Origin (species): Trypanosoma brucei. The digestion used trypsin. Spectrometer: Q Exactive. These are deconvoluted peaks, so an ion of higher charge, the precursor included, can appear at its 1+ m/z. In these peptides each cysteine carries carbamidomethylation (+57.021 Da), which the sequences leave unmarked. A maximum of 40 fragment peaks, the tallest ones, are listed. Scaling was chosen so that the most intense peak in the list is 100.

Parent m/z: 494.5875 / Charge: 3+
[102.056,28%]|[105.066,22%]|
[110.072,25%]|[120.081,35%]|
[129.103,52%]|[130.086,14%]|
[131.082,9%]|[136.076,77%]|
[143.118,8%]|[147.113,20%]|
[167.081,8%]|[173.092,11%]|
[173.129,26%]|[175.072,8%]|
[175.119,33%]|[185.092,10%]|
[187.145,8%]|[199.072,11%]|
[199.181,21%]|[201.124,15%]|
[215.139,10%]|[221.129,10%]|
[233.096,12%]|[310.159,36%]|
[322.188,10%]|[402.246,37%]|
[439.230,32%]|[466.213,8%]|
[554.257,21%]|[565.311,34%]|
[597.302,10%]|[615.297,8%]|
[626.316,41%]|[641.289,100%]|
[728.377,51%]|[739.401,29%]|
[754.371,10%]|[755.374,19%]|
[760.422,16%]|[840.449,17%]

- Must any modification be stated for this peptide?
  The answer is no.

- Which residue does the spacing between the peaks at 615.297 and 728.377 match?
  They sit 113.080 apart, and that matches leucine or isoleucine (L/I) (residue mass 113.084).

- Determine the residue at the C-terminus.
  That is arginine (R).

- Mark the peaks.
  175.12 [y1 +R], 439.23 [y3 +TY], 554.26 [y4 +D], 641.29 [y5 +S], 754.37 [y6 +L], 615.30 [b5], 728.38 [b6 +L], 102.06 [imm E], 136.08 [imm Y]

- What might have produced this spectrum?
  VKEEELLSDTYR (0.99)